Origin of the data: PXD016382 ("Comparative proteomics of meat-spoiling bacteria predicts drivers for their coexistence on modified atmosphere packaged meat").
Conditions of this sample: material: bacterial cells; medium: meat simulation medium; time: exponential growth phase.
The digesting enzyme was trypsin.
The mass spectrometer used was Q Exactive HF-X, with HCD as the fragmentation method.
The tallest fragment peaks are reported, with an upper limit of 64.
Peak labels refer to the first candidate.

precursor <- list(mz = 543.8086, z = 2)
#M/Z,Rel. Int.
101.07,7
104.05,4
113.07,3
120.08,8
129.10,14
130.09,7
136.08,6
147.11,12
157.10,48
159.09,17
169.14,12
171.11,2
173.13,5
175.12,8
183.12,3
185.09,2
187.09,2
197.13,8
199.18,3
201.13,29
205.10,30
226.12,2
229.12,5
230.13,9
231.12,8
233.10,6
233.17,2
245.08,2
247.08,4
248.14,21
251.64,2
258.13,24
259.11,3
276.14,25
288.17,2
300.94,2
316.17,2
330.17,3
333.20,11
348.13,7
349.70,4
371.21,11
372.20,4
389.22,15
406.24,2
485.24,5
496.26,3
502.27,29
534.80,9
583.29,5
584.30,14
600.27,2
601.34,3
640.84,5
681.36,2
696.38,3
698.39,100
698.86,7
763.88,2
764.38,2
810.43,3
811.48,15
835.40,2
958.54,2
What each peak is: y1 +R (175.12), y4 +PTE (502.27), y4^2+ (251.64), y5 +V (601.34), y6 +P (698.39), y6^2+ (349.70), y7 +I (811.48), y7^2+ (406.24), y8 +F (958.54), b2 +QF (276.14), b3 +I (389.22), y4-NH3 (485.24), y6-NH3 (681.36), b2-H2O (258.13), b2-NH3 (259.11), b3-H2O (371.21), b3-NH3 (372.20), a1 (101.07), a2 (248.14), precursor-H2O^2+ (534.80), internal-PV-CO (169.14), internal-PV (197.13), imm. F (120.08)
Suggested sequence: QFIPVPTER (99%)
Modifications: none
Precursor error: +14.4 ppm
Backbone bonds with an ion: 6 of 8
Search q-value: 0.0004
Probable second peptide in the scan: TMDIGGDKNLSYWK, charge 3, m/z 543.27; its peaks: y1 (147.11), b2 (233.10), y2 (333.20), b3 (348.13), y3 (496.26), y4 (583.29), y5 (696.38), y6 (810.43)